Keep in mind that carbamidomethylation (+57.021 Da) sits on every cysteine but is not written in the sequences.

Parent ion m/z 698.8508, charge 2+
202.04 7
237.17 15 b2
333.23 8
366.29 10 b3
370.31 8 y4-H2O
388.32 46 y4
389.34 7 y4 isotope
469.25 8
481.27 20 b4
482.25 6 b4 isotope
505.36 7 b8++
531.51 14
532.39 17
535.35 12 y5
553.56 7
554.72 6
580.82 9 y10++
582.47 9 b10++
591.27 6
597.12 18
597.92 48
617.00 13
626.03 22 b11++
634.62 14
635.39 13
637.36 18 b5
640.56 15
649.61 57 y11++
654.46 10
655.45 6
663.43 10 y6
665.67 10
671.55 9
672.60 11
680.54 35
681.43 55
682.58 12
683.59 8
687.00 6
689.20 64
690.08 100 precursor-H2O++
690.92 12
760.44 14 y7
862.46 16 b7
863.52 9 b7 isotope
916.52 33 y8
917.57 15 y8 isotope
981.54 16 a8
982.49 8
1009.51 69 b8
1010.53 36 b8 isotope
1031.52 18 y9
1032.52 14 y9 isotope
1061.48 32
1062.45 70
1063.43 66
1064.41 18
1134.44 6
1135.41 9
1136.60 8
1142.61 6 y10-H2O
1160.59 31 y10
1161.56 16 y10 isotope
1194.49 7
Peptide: VHEDRPQFPGSK (0.99)
Formula: C61H93N19O19; Precursor mass error: -1.8 ppm; Explained intensity: 50%; Bonds covered: 10 of 11; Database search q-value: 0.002; Measured neutral mass: 1395.687 Da; Residues whose order the peaks leave open: P9-G10

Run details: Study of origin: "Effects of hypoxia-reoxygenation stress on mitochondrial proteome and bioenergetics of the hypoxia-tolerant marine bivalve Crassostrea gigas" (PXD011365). The sample under study is from Magallana gigas. The sample: material: gill mitochondria; extract: phosphoprotein-enriched mitochondrial proteins. The digesting enzyme was trypsin. Ions fragmented via CID. The fragment scans are low resolution (about ±0.5 m/z).